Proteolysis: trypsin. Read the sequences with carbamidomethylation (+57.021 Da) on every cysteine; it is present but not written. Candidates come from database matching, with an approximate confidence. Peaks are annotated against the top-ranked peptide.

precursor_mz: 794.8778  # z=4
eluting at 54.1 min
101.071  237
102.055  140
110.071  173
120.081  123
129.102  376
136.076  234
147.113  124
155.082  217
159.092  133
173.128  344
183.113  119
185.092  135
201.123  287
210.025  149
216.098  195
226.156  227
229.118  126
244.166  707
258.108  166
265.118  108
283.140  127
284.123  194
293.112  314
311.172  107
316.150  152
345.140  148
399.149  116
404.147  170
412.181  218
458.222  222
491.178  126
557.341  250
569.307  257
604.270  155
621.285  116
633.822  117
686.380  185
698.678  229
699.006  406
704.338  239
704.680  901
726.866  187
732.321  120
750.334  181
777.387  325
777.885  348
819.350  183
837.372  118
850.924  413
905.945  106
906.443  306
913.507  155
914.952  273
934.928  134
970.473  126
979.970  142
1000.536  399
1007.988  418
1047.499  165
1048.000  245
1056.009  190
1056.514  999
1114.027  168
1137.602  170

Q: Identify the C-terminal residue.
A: Lysine (K)

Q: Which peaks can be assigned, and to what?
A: y1 at 147.11; y2 at 244.17; y5 at 557.34; y6 at 686.38; y8 at 913.51; y9 at 1000.54; y10 at 1137.60; y10^2+ at 569.31; y11^2+ at 633.82; y12^2+ at 726.87; y13^2+ at 777.39; y14^2+ at 850.92; y15^2+ at 914.95; y17^2+ at 1007.99; y18^2+ at 1056.51; y18^3+ at 704.68; y19^2+ at 1114.03; b2 at 201.12; b4 at 458.22; b5 at 621.29; b6 at 750.33; b7 at 837.37; y1-H2O at 129.10; y2-H2O at 226.16; y15-H2O^2+ at 905.95; y15-NH3^2+ at 906.44; y16-H2O^2+ at 970.47; y18-H2O^2+ at 1047.50; y18-NH3^2+ at 1048.00; b2-H2O at 183.11; b3-H2O at 311.17; b5-NH3 at 604.27; b6-H2O at 732.32; b7-H2O at 819.35; a2 at 173.13; int(PG) at 155.08; int(SQ) at 216.10; int(ID) at 229.12; int(QE) at 258.11; int(EY-CO) at 265.12; int(PGQ(+0.98)) at 284.12; int(EY) at 293.11; int(SID) at 316.15; int(SQE) at 345.14; int(DPGQ(+0.98)) at 399.15; int(PGQ(+0.98)Q) at 412.18; imm Q at 101.07; imm E at 102.06; imm H at 110.07; imm F at 120.08; imm Y at 136.08; imm W at 159.09; y13^2+ 13C at 777.89

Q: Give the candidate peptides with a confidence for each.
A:
1. LSQEYESIDPGQ(+0.98)QFTWEHSNLEANKPK (prob. 0.85)
2. LSQEYESIDPGQQ(+0.98)FTWEHSNLEANKPK (prob. 0.10)
Too few site-determining ions to place the modification firmly.

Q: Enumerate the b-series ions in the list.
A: b2, b4, b5, b6 and b7.

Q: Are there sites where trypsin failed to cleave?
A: Zero.

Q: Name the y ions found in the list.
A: y1, y2, y5, y6, y8, y9, y10, y11, y12, y13, y14, y15, y17, y18 and y19.

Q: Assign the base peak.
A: That peak, m/z 1056.514, is y18^2+: the last 18 residues (PGQQFTWEHSNLEANKPK), charge 2+.